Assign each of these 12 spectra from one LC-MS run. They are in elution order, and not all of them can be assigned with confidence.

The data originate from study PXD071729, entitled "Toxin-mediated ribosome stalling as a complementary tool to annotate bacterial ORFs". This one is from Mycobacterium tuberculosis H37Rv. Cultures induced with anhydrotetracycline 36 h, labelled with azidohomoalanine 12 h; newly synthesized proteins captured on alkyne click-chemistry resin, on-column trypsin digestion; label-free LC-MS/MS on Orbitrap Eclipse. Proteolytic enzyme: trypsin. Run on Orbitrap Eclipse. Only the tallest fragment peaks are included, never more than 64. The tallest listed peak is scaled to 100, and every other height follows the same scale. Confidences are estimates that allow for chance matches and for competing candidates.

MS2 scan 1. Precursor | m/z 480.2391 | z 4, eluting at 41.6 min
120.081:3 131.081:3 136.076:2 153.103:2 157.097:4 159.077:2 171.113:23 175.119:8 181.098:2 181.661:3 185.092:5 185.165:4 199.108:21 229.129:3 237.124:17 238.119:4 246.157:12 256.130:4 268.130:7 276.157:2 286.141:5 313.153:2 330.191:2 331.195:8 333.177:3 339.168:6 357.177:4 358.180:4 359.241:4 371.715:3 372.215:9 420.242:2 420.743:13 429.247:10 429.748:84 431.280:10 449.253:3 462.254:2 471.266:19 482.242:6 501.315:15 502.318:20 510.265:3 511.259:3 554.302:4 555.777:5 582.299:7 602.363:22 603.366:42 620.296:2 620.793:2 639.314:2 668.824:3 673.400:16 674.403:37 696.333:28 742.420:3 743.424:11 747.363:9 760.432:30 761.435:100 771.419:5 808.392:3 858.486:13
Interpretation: GERPAAPEFPDRHPDAR
Estimated confidence: 90%
Modified residues: none
Source protein: 3-hydroxyacyl-thioester dehydratase Y (htdY, I6YBZ8)
Protein's organism: Mycobacterium tuberculosis
Fragment assignments:
m/z 175.119: y1
m/z 246.157: y2
m/z 181.098: y3^2
m/z 482.242: y8^2
m/z 555.777: y9^2
m/z 620.296: y10^2
m/z 668.824: y11^2
m/z 511.259: b5
m/z 582.299: b6
m/z 808.392: b8
m/z 229.129: y2-NH3
m/z 159.077: a2
m/z 554.302: a6
m/z 120.081: imm F
m/z 620.793: y10^2 iso1
Likely interfering peptide: TPSATAALAR (2+), giving b2 199.108, b3 286.141, b4 357.177, y3 359.241, y5 501.315, y6 602.363, y7 673.400, y8 760.432

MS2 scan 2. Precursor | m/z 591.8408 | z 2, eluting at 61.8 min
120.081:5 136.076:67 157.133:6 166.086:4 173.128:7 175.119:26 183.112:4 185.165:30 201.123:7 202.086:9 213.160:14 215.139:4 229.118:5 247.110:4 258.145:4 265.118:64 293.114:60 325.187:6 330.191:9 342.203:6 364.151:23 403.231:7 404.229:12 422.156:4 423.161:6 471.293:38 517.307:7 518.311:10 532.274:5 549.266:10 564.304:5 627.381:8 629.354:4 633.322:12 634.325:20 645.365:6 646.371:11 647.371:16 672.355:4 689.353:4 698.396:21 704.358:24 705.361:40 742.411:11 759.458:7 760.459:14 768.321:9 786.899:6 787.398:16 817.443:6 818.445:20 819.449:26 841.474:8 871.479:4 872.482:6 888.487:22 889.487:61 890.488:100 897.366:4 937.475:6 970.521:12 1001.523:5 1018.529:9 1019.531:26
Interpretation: LVEVDGVPVQK
Estimated confidence: 99%
Modified residues: none
Source protein: Nicotinate phosphoribosyltransferase pncB1 (pncB1, P9WJI9)
Protein's organism: Mycobacterium tuberculosis
Fragment assignments:
m/z 471.293: y4
m/z 627.381: y6
m/z 742.411: y7
m/z 841.474: y8
m/z 970.521: y9
m/z 213.160: b2
m/z 342.203: b3
m/z 258.145: y2-NH3
m/z 185.165: a2
m/z 325.187: internal PVQ
Likely interfering peptide: YEALATEIDR (2+), giving y1 175.119, b2 293.114, b3 364.151, y3 403.231, y4 532.274, y5 633.322, y6 704.358, y7 817.443

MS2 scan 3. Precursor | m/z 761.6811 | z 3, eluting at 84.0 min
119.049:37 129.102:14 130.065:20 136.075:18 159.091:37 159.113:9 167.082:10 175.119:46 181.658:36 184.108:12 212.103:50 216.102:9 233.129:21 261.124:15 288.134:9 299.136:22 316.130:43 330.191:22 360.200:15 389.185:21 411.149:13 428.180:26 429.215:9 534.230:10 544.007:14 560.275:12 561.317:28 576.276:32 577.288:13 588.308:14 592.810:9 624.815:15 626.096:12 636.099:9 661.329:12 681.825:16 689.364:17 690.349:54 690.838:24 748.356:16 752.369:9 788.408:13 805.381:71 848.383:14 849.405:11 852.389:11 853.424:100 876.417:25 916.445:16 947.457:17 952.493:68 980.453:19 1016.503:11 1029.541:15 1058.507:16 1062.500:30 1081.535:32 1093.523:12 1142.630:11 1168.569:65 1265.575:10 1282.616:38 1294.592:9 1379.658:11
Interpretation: ANDTDYGLNASVWAGSTAEGQR
Estimated confidence: 90%
Modified residues: none
Source protein: Putative succinate-semialdehyde dehydrogenase [NADP(+)] 2 (gabD2, P9WNX7)
Protein's organism: Mycobacterium tuberculosis
Fragment assignments:
m/z 175.119: y1
m/z 360.200: y3
m/z 560.275: y5
m/z 661.329: y6
m/z 748.356: y7
m/z 805.381: y8
m/z 876.417: y9
m/z 1062.500: y10
m/z 136.075: imm Y
m/z 159.091: imm W
Likely interfering peptide: AAPNSEVYEC(cam)LIR (2+), giving y4 561.317, y6 853.424, y7 952.493, y8 1081.535, y9 1168.569, y10 1282.616, y11 1379.658

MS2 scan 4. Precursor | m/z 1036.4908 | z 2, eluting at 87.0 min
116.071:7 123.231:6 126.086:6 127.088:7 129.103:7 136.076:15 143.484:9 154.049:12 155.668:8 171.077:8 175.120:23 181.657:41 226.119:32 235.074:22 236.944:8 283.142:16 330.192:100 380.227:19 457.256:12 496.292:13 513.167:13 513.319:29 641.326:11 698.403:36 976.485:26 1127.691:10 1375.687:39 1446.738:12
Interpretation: SM(ox)YDLAGGTAIYDNAPLQR
Estimated confidence: 90%
Modified residues: oxidation on M2
Source protein: Hydroxylase (Rv3094c, O05773)
Protein's organism: Mycobacterium tuberculosis
Fragment assignments:
m/z 175.120: y1
m/z 513.319: y4
m/z 698.403: y6
m/z 976.485: y8
m/z 1375.687: y13
m/z 1446.738: y14
m/z 235.074: b2
m/z 513.167: b4
m/z 496.292: y4-NH3
m/z 171.077: b2-CH4SO
m/z 283.142: internal NAP
m/z 136.076: imm Y

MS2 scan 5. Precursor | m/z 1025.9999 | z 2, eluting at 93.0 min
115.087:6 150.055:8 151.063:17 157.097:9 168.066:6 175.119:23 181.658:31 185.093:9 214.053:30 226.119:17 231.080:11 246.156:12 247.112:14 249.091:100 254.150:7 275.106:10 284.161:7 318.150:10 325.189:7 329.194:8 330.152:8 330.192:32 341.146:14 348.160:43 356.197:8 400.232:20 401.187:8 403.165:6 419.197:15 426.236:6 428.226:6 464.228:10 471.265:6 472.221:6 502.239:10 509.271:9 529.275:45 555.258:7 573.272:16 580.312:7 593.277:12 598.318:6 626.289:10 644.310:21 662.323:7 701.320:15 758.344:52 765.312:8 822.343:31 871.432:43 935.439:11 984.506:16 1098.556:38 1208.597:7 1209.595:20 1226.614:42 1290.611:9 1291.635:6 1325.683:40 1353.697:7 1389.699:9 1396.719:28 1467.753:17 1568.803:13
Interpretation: TM(ox)VATAAVQNLLGGDEAM(ox)AR
Estimated confidence: 98%
Modified residues: oxidation on M2 and oxidation on M18
Source protein: Possible iron-regulated short-chain dehydrogenase/reductase (Rv3224, O05842)
Protein's organism: Mycobacterium tuberculosis
Fragment assignments:
m/z 175.119: y1
m/z 246.156: y2
m/z 464.228: y4
m/z 593.277: y5
m/z 765.312: y7
m/z 822.343: y8
m/z 935.439: y9
m/z 1290.611: y12
m/z 1389.699: y13
m/z 249.091: b2
m/z 348.160: b3
m/z 419.197: b4
m/z 662.323: b7
m/z 329.194: y3-CH4SO
m/z 400.232: y4-CH4SO
m/z 529.275: y5-CH4SO
m/z 701.320: y7-CH4SO
m/z 758.344: y8-CH4SO
m/z 984.506: y10-CH4SO
m/z 1226.614: y12-CH4SO
m/z 1396.719: y14-CH4SO
m/z 1467.753: y15-CH4SO
m/z 1568.803: y16-CH4SO
m/z 185.093: b2-CH4SO
m/z 231.080: b2-H2O
m/z 284.161: b3-CH4SO
m/z 330.152: b3-H2O
m/z 401.187: b4-H2O
m/z 502.239: b5-H2O
m/z 573.272: b6-H2O
m/z 598.318: b7-CH4SO
m/z 644.310: b7-H2O
m/z 871.432: b9-H2O
m/z 1098.556: b11-H2O
m/z 1325.683: b14-H2O
m/z 247.112: internal M(ox)V
m/z 318.150: internal M(ox)VA

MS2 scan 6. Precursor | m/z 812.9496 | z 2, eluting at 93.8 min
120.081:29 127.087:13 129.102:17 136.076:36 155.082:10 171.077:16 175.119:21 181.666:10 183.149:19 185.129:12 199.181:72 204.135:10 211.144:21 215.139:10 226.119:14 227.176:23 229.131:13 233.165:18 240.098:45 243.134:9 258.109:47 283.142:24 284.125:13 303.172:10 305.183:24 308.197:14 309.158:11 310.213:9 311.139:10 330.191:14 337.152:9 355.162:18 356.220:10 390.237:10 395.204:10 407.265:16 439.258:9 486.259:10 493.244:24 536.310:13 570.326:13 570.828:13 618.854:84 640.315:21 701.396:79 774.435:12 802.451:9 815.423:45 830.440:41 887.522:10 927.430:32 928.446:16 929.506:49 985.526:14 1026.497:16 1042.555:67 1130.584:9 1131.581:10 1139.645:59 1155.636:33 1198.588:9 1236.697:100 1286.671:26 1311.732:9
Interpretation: STSLPPLVEPASALSR
Estimated confidence: 90%
Modified residues: none
Source protein: Probable adenylyltransferase/sulfurtransferase MoeZ (moeZ, P9WMN7)
Protein's organism: Mycobacterium tuberculosis
Fragment assignments:
m/z 175.119: y1
m/z 701.396: y7
m/z 830.440: y8
m/z 929.506: y9
m/z 1139.645: y11
m/z 570.326: y11^2
m/z 1236.697: y12
m/z 618.854: y12^2
m/z 486.259: b5
m/z 171.077: b2-H2O
m/z 258.109: b3-H2O
m/z 308.197: internal LPP
m/z 310.213: internal PLV
m/z 407.265: internal PPLV
m/z 439.258: internal PLVE
m/z 536.310: internal PPLVE
m/z 570.828: y11^2 iso1
Likely interfering peptide: LIEATAVSAEFGMTGK (2+), giving y2 204.135, b2 227.176, y3 305.183, b3 356.220, y5 493.244, y6 640.315, y9 927.430, b10 985.526, y10 1026.497, y12 1198.588

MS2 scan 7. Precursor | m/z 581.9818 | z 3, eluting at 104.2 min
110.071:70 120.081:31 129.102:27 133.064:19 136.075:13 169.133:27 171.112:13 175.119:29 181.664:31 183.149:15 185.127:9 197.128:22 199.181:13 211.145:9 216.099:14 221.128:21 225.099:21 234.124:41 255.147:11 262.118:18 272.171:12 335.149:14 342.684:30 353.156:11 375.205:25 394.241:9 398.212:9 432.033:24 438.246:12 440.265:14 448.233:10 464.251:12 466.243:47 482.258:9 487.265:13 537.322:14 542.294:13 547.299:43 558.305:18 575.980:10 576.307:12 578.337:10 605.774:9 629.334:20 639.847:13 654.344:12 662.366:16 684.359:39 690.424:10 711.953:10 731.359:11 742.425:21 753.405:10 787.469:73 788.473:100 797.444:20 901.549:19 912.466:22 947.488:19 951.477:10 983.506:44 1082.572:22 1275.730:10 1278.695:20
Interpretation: HSQIPVVADIHFQPR
Estimated confidence: 99%
Modified residues: none
Source protein: 4-hydroxy-3-methylbut-2-en-1-yl diphosphate synthase (flavodoxin) (ispG, P9WKG3)
Protein's organism: Mycobacterium tuberculosis
Fragment assignments:
m/z 175.119: y1
m/z 272.171: y2
m/z 547.299: y4
m/z 684.359: y5
m/z 342.684: y5^2
m/z 797.444: y6
m/z 912.466: y7
m/z 983.506: y8
m/z 1082.572: y9
m/z 1278.695: y11
m/z 639.847: y11^2
m/z 225.099: b2
m/z 353.156: b3
m/z 466.243: b4
m/z 662.366: b6
m/z 947.488: b9
m/z 255.147: y2-NH3
m/z 335.149: b3-H2O
m/z 448.233: b4-H2O
m/z 438.246: a4
m/z 575.980: precursor-H2O^3
m/z 576.307: precursor-NH3^3
m/z 169.133: internal PV-CO
m/z 171.112: internal VA
m/z 183.149: internal IP-CO
m/z 197.128: internal PV
m/z 211.145: internal IP
m/z 216.099: internal SQ
m/z 482.258: internal PVVAD
m/z 110.071: imm H
m/z 120.081: imm F

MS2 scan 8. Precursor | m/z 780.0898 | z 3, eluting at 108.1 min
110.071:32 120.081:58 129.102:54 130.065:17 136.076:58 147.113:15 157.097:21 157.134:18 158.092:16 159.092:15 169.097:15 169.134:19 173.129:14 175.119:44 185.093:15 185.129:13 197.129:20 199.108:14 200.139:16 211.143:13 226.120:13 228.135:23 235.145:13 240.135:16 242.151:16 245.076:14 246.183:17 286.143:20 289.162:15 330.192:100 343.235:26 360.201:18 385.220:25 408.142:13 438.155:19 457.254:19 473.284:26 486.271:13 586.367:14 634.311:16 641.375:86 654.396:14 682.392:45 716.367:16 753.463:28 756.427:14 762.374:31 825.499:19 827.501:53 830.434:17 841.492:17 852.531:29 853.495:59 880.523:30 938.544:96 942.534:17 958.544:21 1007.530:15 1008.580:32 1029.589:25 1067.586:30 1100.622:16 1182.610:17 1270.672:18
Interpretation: RPVLTASQPGC(cam)AAAMGALLLANR
Estimated confidence: 90%
Modified residues: carbamidomethylation on C11
Source protein: Conserved hypothetical proline and threonine rich protein (Rv0312, O07239)
Protein's organism: Mycobacterium tuberculosis
Fragment assignments:
m/z 175.119: y1
m/z 289.162: y2
m/z 360.201: y3
m/z 473.284: y4
m/z 586.367: y5
m/z 827.501: y8
m/z 958.544: y9
m/z 1029.589: y10
m/z 1100.622: y11
m/z 853.495: b8
m/z 158.092: y1-NH3
m/z 753.463: y7-NH3
m/z 825.499: a8
m/z 242.151: internal GAL
Likely interfering peptide: RLDTPVVVQFDEPSLPAALGGR (3+), giving b3 385.220, b4 486.271, y7 641.375, b6 682.392, y9 841.492, b8 880.523, y10 938.544, b9 1008.580, y11 1067.586, y12 1182.610

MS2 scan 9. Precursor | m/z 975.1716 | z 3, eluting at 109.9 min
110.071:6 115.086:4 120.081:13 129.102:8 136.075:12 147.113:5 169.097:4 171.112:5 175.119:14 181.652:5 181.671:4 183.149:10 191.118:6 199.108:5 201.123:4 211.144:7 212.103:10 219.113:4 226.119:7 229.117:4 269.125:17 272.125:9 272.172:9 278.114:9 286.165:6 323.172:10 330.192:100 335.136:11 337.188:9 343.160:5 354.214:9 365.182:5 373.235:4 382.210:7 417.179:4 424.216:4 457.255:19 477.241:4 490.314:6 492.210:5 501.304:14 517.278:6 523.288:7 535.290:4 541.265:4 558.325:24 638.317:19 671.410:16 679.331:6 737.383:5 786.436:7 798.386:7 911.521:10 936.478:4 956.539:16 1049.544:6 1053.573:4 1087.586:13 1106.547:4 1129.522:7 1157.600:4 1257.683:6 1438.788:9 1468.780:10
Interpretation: FAADSPPQTVDVGAVPNGLMGLDIGPGSIK
Estimated confidence: 90%
Modified residues: none
Source protein: Phosphoglycerate kinase (pgk, P9WID1)
Protein's organism: Mycobacterium tuberculosis
Fragment assignments:
m/z 147.113: y1
m/z 501.304: y5
m/z 558.325: y6
m/z 671.410: y7
m/z 786.436: y8
m/z 956.539: y10
m/z 1087.586: y11
m/z 1257.683: y13
m/z 1468.780: y15
m/z 219.113: b2
m/z 492.210: b5
m/z 1129.522: b11
m/z 129.102: y1-H2O
m/z 535.290: y11-H2O^2
m/z 191.118: a2
m/z 212.103: internal GPG
m/z 269.125: internal PNG
m/z 272.125: internal DVG
m/z 323.172: internal PPQ
m/z 343.160: internal DVGA
m/z 382.210: internal AVPN
m/z 417.179: internal MGLD
m/z 523.288: internal PPQTV
m/z 541.265: internal PQTVD
m/z 638.317: internal PPQTVD
m/z 120.081: imm F

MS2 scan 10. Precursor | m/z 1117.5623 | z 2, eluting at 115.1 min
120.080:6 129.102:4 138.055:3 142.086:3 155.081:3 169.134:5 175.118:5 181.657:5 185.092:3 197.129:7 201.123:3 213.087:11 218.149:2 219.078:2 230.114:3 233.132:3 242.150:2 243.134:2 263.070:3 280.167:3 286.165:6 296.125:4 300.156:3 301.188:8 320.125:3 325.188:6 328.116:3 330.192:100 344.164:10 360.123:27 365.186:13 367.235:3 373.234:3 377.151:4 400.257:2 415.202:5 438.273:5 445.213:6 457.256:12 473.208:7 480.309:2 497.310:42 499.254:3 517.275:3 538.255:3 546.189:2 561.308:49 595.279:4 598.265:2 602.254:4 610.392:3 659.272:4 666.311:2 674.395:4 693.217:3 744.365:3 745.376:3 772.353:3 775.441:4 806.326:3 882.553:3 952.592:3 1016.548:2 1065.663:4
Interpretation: MSDPDM(ox)IEGIIAAVTIPVM(ox)AK
Estimated confidence: 90%
Modified residues: oxidation on M6 and oxidation on M19
Source protein: Pyridoxal 5'-phosphate synthase subunit PdxS (pdxS, P9WII9)
Protein's organism: Mycobacterium tuberculosis
Fragment assignments:
m/z 218.149: y2
m/z 365.186: y3
m/z 561.308: y5
m/z 674.395: y6
m/z 775.441: y7
m/z 219.078: b2
m/z 546.189: b5
m/z 693.217: b6
m/z 129.102: y1-H2O
m/z 201.123: y2-NH3
m/z 301.188: y3-CH4SO
m/z 400.257: y4-CH4SO
m/z 497.310: y5-CH4SO
m/z 610.392: y6-CH4SO
m/z 1065.663: y11-CH4SO

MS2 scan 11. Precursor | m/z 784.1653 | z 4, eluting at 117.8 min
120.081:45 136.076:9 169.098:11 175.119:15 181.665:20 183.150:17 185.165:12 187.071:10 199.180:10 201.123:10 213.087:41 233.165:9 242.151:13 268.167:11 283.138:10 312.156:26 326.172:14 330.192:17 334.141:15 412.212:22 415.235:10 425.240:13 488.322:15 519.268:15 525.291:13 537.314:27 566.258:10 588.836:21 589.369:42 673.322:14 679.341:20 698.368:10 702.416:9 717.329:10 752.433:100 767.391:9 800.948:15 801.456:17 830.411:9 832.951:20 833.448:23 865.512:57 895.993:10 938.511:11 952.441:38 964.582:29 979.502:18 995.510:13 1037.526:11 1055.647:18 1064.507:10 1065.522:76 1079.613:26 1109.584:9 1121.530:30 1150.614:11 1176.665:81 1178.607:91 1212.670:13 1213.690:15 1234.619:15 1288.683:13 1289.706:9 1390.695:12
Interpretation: VDGAIELPAELFDVPANIALM(ox)HQVVTAQR
Estimated confidence: 60%
Fragment assignments:
m/z 175.119: y1
m/z 801.456: y7
m/z 938.511: y8
m/z 832.951: y15^2
m/z 698.368: b7
m/z 995.510: b10
m/z 800.948: y15-CH4SO^2
m/z 120.081: imm F
m/z 833.448: y15^2 iso1

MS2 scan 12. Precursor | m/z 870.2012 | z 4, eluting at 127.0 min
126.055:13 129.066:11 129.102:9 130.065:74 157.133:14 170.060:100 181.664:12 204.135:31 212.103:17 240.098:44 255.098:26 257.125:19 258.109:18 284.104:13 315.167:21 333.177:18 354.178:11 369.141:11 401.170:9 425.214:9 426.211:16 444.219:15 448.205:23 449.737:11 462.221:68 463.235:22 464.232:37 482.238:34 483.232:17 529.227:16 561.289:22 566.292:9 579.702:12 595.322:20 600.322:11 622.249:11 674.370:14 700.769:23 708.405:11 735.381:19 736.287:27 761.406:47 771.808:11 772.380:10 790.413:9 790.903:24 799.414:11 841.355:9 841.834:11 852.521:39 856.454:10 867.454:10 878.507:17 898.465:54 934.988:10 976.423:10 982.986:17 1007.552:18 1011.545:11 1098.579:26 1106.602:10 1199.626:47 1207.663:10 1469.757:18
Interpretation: ALNSSEAVITTLAELPGDGIC(cam)SATVEGLILGSYR
Estimated confidence: 90%
Modified residues: carbamidomethylation on C21
Source protein: Probable cytosol aminopeptidase (pepA, P9WHT3)
Protein's organism: Mycobacterium tuberculosis
Fragment assignments:
m/z 425.214: y3
m/z 482.238: y4
m/z 595.322: y5
m/z 708.405: y6
m/z 878.507: y8
m/z 1007.552: y9
m/z 1106.602: y10
m/z 1207.663: y11
m/z 982.986: y19^2
m/z 772.380: b8
m/z 464.232: y4-H2O
m/z 674.370: y13-H2O^2
m/z 867.454: b9-H2O
m/z 157.133: a2